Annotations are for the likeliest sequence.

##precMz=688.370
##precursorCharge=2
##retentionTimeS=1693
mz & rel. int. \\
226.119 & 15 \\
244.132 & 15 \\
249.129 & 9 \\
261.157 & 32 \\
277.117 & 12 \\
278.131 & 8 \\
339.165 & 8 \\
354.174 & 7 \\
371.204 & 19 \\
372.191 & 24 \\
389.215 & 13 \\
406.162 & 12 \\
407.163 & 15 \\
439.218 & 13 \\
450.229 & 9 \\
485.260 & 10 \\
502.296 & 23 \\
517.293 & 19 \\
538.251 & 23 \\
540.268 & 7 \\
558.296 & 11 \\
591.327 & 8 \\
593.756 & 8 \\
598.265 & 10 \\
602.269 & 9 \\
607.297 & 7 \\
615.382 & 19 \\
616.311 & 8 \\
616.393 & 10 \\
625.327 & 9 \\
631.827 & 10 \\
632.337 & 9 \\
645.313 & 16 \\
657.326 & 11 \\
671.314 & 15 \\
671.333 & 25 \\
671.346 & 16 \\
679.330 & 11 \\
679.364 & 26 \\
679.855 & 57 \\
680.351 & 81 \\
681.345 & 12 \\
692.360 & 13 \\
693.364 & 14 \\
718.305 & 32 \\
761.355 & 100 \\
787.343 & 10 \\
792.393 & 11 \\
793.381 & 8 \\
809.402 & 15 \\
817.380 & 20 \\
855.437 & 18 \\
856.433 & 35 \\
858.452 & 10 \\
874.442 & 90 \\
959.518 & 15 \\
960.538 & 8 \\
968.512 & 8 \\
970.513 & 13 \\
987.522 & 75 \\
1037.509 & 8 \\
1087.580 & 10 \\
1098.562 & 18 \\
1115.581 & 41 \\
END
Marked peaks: 261.157 is y2 | 389.215 is y3 | 502.296 is y4 | 615.382 is y5 | 517.293 is y8^2+ | 631.827 is y10^2+ | 761.355 is b6 | 874.442 is b7 | 987.522 is b8 | 1115.581 is b9 | 558.296 is b9^2+ | 244.132 is y2-NH3 | 371.204 is y3-H2O | 372.191 is y3-NH3 | 856.433 is b7-H2O | 485.260 is b8-H2O^2+ | 1098.562 is b9-NH3 | 679.364 is p-H2O^2+ | 679.855 is p-NH3^2+ | 680.351 is p-NH3^2+ isotope
Top hit: LNDRFDILQNK
Assignment confidence: 99%
Competing matches: nothing close
Elemental formula: C60H98N18O19; Calculated monoisotopic mass: 1374.7256 Da; Bond coverage: 6 of 10; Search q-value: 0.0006; Protein: BadF-type ATPase (BB050_03001, A0A1G5HCK7); Neutral mass: 1374.725 Da; Order taken from the database: N2-D3, R4-D6, N10-K11

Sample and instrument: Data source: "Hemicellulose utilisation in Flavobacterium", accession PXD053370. organism=Flavobacterium sp. F52. Whole-cell proteomics of Flavobacterium strains grown on xyloglucan versus glucose as sole carbon source to identify the machinery for xyloglucan utilisation. Triplicate cultures were compared by label-free quantification, revealing an induced polysaccharide utilisation locus (XyGUL). The sample: material: whole cells; medium: minimal A medium with glucose. The proteins had been digested by trypsin. Recorded on Orbitrap Fusion.